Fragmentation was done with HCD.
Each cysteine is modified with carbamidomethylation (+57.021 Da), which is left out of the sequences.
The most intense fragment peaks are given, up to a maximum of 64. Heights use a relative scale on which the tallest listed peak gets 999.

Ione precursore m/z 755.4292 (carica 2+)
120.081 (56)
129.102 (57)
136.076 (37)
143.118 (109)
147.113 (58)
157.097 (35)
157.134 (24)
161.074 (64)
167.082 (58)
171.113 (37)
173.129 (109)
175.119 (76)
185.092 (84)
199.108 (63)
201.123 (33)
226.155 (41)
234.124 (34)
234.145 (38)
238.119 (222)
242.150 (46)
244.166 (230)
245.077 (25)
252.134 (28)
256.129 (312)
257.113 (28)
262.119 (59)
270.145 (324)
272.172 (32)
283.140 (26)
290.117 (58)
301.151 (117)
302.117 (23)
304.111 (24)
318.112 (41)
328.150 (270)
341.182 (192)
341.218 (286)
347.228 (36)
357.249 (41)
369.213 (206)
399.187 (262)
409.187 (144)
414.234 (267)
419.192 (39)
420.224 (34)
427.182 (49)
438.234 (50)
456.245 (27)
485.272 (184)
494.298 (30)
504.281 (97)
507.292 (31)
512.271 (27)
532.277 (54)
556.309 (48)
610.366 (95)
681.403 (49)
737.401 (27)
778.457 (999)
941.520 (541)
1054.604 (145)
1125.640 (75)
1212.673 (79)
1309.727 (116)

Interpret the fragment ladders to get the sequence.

For precursor m/z 755.4292 and charge 2+: neutral mass 1508.844 Da.

y series, C-terminal end first, starting from the mass of water plus a proton (19.018):
y1 175.119: +156.101 = R
y2 272.172: +97.053 = P
y(n) 610.366: +338.194 = a gap, left open
y(n) 681.403: +71.037 = A
y(n) 778.457: +97.054 = P
y(n) 941.520: +163.063 = Y
y(n) 1054.604: +113.084 = L/I
y(n) 1125.640: +71.036 = A
y(n) 1212.673: +87.033 = S
y(n) 1309.727: +97.054 = P
Difference between MH+ and the last y ion: 200.12 = a mass that would fit L/I + S, or T + V

Take a proton (1.007) as the start and read the b series from the N-terminus:
b2 201.123: +200.116 = a mass that would fit L/I + S, or T + V
b(n) 456.245: +255.122 = a gap, left open

Result: (200.116 Da)PSALYPA(338.194 Da)PR, incomplete where a mass is shown. Each L may be isoleucine.

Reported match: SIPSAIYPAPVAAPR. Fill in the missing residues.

200.116 Da is SI, whose residues add up to 200.116.
338.194 Da is PVAA, whose residues add up to 338.195.
The whole peptide comes to 1508.835 Da, against 1508.844 measured.

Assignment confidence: 99%
Identified fragments: 136.076 (imm Y) | 173.129 (a2) | 175.119 (y1) | 201.123 (b2) | 238.119 (internal-PSA-H2O) | 242.150 (internal-VAA) | 256.129 (internal-PSA) | 272.172 (y2) | 369.213 (internal-IPSA) | 438.234 (b5-H2O) | 456.245 (b5) | 507.292 (internal-PAPVAA) | 532.277 (internal-PSAIY) | 610.366 (y6) | 681.403 (y7) | 778.457 (y8) | 941.520 (y9) | 1054.604 (y10) | 1125.640 (y11) | 1212.673 (y12) | 1309.727 (y13)